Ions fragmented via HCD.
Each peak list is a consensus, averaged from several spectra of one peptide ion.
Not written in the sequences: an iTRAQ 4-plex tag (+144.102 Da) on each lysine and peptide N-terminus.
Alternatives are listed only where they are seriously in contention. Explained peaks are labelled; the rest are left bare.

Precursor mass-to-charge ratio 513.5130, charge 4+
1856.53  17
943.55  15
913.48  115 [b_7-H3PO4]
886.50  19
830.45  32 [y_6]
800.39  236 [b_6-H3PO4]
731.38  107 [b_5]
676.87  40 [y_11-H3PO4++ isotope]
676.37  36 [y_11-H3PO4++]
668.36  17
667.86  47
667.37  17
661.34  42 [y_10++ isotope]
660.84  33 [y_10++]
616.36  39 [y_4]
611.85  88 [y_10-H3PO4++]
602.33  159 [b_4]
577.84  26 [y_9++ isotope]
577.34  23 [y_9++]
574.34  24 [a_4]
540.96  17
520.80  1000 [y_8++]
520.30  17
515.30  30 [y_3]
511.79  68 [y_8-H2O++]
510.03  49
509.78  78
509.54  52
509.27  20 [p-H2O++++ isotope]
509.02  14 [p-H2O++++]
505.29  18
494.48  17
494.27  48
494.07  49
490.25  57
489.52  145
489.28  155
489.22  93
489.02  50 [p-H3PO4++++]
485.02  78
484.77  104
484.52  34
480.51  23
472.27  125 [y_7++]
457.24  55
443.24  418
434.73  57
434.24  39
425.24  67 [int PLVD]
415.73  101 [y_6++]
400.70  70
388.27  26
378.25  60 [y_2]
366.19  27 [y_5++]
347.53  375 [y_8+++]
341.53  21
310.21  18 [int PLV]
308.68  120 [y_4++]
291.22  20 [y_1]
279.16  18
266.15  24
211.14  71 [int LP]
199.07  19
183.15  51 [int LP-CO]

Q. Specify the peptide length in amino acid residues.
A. 15 residues.

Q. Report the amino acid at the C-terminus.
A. Lysine, written K.

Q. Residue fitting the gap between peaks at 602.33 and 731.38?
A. The peaks are 129.05 apart, matching glutamate (E) with residue mass 129.04.

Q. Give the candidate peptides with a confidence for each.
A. ETNLES(ph)LPLVDTHSK (prob. 99%)

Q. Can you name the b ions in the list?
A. b4 and b5.

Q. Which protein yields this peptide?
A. Vimentin (Vim, P20152), residues 425 to 439.